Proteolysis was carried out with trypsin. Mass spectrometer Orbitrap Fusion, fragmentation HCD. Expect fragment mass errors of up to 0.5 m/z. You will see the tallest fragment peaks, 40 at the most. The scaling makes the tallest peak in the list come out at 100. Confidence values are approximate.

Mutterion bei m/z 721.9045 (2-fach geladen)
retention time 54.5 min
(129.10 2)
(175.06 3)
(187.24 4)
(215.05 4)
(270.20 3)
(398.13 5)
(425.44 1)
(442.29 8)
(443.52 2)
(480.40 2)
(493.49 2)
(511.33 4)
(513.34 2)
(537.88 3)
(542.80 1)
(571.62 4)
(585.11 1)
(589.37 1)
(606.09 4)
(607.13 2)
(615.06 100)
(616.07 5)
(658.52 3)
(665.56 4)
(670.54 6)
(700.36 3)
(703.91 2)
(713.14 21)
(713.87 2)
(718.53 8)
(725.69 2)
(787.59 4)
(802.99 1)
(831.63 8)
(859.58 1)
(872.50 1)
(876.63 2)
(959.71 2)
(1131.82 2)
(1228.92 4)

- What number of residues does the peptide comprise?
  The peptide is 13 residues long.

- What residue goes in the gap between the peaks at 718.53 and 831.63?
  The residue matching the gap of 113.10 is leucine or isoleucine (L/I), residue mass 113.08.

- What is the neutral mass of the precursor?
  Result 1441.794 Da; calc: (m/z − 1.00728) × 2.

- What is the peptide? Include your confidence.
  LTPGDKLFEPGIR (99%)

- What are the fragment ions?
  175.06 is y1, 442.29 is y4, 571.62 is y5, 718.53 is y6, 831.63 is y7, 537.88 is y9 2+, 1228.92 is y11, 615.06 is y11 2+, 665.56 is y12 2+, 215.05 is b2, 270.20 is y2-H2O, 700.36 is y6-H2O, 606.09 is y11-H2O 2+, 187.24 is a2, 713.14 is precursor-H2O 2+

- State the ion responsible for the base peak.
  Peak m/z 615.06 -> y11 2+: the last 11 residues (PGDKLFEPGIR), charge 2+.